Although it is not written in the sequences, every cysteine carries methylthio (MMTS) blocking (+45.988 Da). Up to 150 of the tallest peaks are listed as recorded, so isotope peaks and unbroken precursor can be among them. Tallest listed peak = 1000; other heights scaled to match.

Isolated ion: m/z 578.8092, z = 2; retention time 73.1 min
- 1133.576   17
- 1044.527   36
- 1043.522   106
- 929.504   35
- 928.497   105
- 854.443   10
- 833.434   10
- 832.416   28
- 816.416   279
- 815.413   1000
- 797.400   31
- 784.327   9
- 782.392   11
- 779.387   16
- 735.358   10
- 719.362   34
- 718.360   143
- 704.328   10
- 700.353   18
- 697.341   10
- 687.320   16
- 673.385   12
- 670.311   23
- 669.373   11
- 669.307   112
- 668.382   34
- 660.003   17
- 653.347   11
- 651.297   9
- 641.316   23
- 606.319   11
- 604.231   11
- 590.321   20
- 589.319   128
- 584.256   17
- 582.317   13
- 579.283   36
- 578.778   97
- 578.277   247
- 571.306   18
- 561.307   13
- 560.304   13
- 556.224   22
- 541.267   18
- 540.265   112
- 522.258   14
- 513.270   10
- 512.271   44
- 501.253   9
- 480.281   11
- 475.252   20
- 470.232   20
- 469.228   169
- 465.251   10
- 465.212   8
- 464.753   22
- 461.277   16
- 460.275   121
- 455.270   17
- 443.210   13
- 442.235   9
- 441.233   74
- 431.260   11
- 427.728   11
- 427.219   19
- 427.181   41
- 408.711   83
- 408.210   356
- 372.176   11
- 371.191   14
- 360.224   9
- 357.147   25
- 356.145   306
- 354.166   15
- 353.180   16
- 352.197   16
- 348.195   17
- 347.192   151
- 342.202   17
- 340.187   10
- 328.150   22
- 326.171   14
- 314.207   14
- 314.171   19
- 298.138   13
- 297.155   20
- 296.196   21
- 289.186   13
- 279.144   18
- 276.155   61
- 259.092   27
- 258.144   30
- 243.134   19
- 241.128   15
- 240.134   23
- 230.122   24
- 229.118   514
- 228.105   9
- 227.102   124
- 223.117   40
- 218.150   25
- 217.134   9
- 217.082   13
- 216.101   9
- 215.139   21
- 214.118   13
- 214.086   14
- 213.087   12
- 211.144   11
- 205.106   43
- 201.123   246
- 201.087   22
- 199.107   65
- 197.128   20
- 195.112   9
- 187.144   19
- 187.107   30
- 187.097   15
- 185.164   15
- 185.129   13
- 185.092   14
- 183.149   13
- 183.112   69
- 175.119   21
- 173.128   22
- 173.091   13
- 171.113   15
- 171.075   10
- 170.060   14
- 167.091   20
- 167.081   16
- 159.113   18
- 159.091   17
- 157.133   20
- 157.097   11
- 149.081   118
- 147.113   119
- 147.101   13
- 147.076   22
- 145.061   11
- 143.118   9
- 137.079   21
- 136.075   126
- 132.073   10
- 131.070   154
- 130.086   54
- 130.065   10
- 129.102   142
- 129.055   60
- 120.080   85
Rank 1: IDIPEEIAEK
Probability correct: 99%
Lower-ranked matches: -
Molecular formula: C51H85N11O19 | Calculated monoisotopic mass: 1155.6023 Da | Mass error: +1.3 ppm | Share of listed intensity explained: 68% | Cleavages seen: 9 of 9
Explained peaks: 147.113 y1, 276.155 y2, 347.192 y3, 460.275 y4, 589.319 y5, 718.360 y6, 815.413 y7, 408.210 y7++, 928.497 y8, 464.753 y8++, 1043.522 y9, 229.118 b2, 342.202 b3, 697.341 b6, 129.102 y1-H2O, 130.086 y1-NH3, 258.144 y2-H2O, 571.306 y5-H2O, 700.353 y6-H2O, 797.400 y7-H2O, 201.123 a2, 314.207 a3, 157.133 int(IA-CO), 173.091 int(AE-CO), 183.149 int(IP-CO), 185.129 int(IA), 199.107 int(PE-CO), 201.087 int(AE), 211.144 int(IP), 215.139 int(EI-CO), 227.102 int(PE), 243.134 int(EI), 259.092 int(EE), 314.171 int(EIA), 326.171 int(DIP), 340.187 int(IPE), 354.166 int(EEI-H2O), 356.145 int(PEE), 372.176 int(EEI), 443.210 int(EEIA), 469.228 int(IPEE), 540.265 int(PEEIA), 669.307 int(PEEIAE), 228.105 int(PE) isotope, 230.122 b2 isotope, 348.195 y3 isotope, 357.147 int(PEE) isotope, 408.711 y7++ isotope, 461.277 y4 isotope, 465.251 y8++ isotope, 470.232 int(IPEE) isotope, 541.267 int(PEEIA) isotope, 590.321 y5 isotope, 670.311 int(PEEIAE) isotope, 719.362 y6 isotope, 816.416 y7 isotope, 929.504 y8 isotope, 1044.527 y9 isotope

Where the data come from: The biological material was derived from Marchantia polymorpha. The digesting enzyme was trypsin. For these measurements the instrument was Orbitrap Exploris 480 and fragmentation was done by HCD.